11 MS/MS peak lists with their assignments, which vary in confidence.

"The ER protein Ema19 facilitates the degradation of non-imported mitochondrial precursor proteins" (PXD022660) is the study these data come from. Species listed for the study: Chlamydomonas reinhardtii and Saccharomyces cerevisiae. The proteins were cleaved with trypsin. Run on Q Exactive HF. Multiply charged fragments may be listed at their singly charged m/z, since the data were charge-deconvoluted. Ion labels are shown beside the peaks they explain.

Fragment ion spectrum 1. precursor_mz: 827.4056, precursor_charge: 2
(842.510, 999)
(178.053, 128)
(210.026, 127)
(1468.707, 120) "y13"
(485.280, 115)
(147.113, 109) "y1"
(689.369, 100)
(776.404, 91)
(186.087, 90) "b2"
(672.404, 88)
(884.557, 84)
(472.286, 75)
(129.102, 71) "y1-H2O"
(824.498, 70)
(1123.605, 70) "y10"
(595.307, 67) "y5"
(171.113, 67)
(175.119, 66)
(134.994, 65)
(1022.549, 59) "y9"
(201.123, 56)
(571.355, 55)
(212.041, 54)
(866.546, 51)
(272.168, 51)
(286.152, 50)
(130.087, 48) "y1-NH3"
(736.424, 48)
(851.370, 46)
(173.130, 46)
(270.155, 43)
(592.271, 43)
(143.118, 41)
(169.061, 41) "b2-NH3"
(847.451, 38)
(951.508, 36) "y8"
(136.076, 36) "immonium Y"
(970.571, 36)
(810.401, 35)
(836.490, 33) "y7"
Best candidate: GQSEETADKIGEYVK
Estimated probability: 0.99
Other possibilities: nothing close

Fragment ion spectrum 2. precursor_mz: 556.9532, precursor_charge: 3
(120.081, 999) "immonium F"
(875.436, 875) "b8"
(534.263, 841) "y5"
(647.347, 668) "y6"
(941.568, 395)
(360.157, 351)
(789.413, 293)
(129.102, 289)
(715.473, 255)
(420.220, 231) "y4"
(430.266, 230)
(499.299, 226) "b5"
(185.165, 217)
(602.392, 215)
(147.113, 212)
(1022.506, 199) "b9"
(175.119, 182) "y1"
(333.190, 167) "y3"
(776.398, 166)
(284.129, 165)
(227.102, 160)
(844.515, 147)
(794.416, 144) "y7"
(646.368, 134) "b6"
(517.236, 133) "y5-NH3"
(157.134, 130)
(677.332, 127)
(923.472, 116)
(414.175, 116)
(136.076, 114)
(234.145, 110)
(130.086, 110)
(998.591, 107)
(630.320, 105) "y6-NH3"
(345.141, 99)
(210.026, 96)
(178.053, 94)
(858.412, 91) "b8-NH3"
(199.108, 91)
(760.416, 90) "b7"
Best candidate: TRLGAFNDFLNSASR
Estimated probability: 0.99
Other possibilities: nothing close

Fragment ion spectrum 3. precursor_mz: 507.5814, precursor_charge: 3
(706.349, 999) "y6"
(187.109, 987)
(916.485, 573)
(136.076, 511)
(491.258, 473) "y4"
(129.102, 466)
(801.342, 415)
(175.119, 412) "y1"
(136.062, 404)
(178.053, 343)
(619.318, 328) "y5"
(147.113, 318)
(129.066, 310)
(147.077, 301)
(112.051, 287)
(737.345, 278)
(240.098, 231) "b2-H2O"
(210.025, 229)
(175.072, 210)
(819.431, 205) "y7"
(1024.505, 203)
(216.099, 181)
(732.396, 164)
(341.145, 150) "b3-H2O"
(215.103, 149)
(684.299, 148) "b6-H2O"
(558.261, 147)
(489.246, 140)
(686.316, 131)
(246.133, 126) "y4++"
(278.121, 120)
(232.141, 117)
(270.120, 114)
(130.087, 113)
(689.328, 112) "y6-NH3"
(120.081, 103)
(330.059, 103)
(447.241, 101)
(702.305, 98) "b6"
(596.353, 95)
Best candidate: EQTSQQLSQSTQR
Estimated probability: 0.90
Other possibilities: nothing close

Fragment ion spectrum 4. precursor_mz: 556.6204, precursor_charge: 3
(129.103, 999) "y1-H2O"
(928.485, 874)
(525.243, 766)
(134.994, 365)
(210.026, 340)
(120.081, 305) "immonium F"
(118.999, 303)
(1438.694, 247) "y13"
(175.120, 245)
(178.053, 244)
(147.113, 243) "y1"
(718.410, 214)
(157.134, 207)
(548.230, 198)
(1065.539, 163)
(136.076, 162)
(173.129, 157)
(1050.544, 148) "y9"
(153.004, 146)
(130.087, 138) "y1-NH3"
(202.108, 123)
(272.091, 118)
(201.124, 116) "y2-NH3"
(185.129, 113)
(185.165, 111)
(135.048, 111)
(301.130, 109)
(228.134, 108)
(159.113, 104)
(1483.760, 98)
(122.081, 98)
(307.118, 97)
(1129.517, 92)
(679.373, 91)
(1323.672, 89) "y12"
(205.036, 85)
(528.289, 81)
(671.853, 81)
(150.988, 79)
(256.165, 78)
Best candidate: TKDSSVDAFEKELAK
Estimated probability: 0.90
Other possibilities: nothing close

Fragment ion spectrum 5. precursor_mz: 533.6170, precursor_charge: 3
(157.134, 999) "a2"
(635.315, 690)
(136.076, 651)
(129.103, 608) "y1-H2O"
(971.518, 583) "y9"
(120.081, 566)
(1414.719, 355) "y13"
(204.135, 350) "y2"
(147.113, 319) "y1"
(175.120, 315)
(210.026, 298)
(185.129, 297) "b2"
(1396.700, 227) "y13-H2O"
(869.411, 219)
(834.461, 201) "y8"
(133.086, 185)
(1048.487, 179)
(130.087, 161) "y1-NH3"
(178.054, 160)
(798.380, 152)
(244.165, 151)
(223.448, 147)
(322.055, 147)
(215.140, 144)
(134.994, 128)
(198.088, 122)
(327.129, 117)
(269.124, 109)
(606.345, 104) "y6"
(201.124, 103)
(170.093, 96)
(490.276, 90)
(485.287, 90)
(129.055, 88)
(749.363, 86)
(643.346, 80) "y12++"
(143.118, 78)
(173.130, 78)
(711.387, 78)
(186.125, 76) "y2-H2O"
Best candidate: ALENTVHEVTTSIGK
Estimated probability: 0.99
Other possibilities: nothing close

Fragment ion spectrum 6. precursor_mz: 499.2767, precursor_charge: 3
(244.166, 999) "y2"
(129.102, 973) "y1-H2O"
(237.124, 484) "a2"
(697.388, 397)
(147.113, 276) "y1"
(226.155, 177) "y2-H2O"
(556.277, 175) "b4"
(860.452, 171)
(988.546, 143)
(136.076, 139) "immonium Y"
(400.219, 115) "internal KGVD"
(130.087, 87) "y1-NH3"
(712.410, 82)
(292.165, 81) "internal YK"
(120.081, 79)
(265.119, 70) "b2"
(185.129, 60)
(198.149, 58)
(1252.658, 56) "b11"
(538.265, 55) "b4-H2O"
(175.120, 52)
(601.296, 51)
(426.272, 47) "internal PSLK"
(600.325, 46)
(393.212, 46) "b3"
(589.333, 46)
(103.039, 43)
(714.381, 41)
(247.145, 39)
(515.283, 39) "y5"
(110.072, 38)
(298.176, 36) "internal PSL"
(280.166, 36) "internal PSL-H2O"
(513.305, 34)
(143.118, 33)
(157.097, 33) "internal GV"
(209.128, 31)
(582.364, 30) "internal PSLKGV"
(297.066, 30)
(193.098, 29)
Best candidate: TYKYPSLKGVDPK
Estimated probability: 0.99
Other possibilities: nothing close

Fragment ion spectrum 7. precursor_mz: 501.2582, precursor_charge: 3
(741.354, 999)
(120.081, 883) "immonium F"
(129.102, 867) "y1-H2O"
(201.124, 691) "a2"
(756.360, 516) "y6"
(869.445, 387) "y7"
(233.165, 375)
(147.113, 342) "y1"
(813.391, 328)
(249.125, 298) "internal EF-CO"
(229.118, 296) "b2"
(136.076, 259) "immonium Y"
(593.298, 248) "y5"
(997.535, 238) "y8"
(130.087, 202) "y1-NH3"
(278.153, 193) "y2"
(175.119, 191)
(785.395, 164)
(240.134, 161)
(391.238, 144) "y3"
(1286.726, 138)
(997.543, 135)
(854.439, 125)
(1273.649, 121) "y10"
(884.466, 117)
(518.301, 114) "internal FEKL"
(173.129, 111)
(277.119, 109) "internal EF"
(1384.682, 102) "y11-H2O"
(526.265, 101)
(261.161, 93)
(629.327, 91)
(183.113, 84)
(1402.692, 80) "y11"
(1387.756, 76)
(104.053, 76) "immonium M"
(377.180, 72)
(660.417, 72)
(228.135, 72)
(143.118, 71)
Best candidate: VEFEKLYSDLMK
Estimated probability: 0.99
Other possibilities: nothing close

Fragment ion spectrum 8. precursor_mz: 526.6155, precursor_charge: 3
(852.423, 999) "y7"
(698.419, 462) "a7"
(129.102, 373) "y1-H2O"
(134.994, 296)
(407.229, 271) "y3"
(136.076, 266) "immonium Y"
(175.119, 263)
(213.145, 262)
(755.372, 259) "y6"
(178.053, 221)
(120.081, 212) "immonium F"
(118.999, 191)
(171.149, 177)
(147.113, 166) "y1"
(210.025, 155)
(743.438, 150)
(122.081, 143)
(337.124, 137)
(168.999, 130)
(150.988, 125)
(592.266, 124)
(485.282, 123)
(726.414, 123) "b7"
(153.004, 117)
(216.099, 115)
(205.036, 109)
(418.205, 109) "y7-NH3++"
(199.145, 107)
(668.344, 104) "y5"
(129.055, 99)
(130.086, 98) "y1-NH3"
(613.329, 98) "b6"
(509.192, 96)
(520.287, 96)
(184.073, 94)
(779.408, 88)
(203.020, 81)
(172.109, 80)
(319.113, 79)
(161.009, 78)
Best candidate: SKKDPGIPSNFPYK
Estimated probability: 0.90
Other possibilities: nothing close

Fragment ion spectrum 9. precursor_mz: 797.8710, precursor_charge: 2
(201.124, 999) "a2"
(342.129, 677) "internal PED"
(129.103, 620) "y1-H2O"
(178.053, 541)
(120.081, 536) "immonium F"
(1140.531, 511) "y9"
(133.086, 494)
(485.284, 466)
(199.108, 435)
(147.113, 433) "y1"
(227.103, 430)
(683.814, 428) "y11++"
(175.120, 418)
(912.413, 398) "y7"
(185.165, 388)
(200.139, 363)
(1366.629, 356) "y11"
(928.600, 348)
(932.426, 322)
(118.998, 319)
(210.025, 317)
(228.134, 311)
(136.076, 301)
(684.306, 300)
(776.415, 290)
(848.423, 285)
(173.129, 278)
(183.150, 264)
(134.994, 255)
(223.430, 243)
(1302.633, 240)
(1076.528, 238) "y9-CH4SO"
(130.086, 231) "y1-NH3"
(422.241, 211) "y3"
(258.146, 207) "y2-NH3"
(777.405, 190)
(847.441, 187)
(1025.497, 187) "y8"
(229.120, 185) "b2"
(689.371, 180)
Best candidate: DLPEDIDM(+15.99)DLFQK
Estimated probability: 0.99
Other possibilities: nothing close

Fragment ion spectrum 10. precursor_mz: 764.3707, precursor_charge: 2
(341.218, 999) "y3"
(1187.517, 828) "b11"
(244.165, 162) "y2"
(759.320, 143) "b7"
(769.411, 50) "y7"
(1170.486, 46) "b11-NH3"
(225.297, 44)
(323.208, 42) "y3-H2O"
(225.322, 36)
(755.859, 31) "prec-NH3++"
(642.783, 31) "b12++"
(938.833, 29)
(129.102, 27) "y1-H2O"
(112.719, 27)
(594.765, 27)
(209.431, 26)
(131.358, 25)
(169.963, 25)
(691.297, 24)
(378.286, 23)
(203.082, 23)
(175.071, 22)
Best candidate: RGNVC(+57.02)GDAKNDPPK
Estimated probability: 0.60
Other possibilities: nothing close

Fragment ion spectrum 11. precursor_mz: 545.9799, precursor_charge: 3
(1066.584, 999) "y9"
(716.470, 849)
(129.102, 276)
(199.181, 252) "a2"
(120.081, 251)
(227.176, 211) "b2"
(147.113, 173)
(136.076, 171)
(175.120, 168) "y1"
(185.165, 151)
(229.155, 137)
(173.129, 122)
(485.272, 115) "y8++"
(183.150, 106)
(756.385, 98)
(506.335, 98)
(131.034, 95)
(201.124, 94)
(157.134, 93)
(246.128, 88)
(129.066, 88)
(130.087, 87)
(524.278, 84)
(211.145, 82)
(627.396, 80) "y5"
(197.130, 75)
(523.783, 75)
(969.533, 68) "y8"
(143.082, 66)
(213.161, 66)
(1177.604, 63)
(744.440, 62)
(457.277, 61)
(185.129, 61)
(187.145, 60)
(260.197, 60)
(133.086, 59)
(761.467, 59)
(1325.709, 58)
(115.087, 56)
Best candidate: ILLTEPPMNPLKNR
Estimated probability: 0.90
Other possibilities: nothing close